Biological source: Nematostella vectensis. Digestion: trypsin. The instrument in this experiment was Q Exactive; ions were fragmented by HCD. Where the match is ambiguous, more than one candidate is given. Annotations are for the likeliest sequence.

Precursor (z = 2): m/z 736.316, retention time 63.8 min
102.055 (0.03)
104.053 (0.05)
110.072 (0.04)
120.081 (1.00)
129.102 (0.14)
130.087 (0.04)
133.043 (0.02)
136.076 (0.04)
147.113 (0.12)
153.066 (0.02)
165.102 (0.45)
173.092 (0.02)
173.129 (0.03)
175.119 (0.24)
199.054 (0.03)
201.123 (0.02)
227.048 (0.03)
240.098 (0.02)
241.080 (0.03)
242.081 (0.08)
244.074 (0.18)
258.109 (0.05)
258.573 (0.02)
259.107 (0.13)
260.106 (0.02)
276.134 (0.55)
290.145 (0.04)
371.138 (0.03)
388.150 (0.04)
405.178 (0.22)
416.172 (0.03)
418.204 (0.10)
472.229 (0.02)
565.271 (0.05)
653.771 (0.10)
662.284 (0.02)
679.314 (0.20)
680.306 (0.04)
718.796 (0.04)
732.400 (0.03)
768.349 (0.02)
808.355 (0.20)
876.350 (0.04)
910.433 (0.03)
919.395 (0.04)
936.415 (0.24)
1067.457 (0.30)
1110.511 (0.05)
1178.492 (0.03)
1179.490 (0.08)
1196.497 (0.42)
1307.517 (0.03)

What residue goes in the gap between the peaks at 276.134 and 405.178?
The spacing comes out at 129.044. That corresponds to glutamate (E), residue mass 129.043.

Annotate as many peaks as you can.
102.055 -> E immonium, 104.053 -> M immonium, 120.081 -> F immonium, 175.119 -> y1, 240.098 -> internal QE-H2O, 258.109 -> internal QE, 259.107 -> b2-NH3, 260.106 -> internal MQ, 276.134 -> b2, 290.145 -> y2, 388.150 -> b3-NH3, 405.178 -> b3, 418.204 -> y3, 565.271 -> y4, 653.771 -> y10-H2O^2, 662.284 -> y5-NH3, 679.314 -> y5, 808.355 -> y6, 919.395 -> y7-NH3, 936.415 -> y7, 1067.457 -> y8, 1178.492 -> y9-H2O, 1196.497 -> y9, 1307.517 -> y10-NH3

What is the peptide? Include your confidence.
* FQEMQENFQDR 0.99

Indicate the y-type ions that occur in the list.
y1, y2, y3, y4, y5, y6, y7, y8 and y9.